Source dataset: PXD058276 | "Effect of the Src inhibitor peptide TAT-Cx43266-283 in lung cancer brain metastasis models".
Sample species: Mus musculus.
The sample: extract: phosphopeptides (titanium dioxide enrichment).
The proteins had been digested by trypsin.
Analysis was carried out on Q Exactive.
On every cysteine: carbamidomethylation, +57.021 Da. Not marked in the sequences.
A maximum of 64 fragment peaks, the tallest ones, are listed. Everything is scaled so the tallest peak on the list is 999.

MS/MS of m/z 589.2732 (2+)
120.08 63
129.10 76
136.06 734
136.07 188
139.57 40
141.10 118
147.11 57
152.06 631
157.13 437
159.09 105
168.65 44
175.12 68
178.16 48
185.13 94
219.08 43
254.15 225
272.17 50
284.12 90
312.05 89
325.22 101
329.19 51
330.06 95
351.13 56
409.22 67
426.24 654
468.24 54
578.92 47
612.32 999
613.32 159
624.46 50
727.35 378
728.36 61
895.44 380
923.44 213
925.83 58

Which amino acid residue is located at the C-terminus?
Arginine, written R.

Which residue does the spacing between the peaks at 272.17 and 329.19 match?
The spacing of 57.02 matches glycine (G), whose residue mass is 57.02.

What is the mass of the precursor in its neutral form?
Neutral mass: 1176.532 Da; formula: (m/z − 1.00728) × 2.

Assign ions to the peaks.
mz,ion
175.12,y1+
272.17,y2+
329.19,y3+
426.24,y4+
612.32,y5+
727.35,y6+
185.13,b2+
409.22,y4-NH3+
895.44,y8-H3PO4+
254.15,b3-H3PO4+
468.24,b5-H3PO4+
157.13,a2+
159.09,immonium W

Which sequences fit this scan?
ALS(+79.97)VDWPGPR (very strong, 99%)

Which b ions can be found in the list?
b2.

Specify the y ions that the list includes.
y1, y2, y3, y4, y5 and y6.

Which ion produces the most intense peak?
At m/z 612.32: y5+, corresponding to the last 5 residues (WPGPR), charge 1+.

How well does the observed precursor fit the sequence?
The deviation from the calculated m/z of 589.2737 is -0.9 ppm.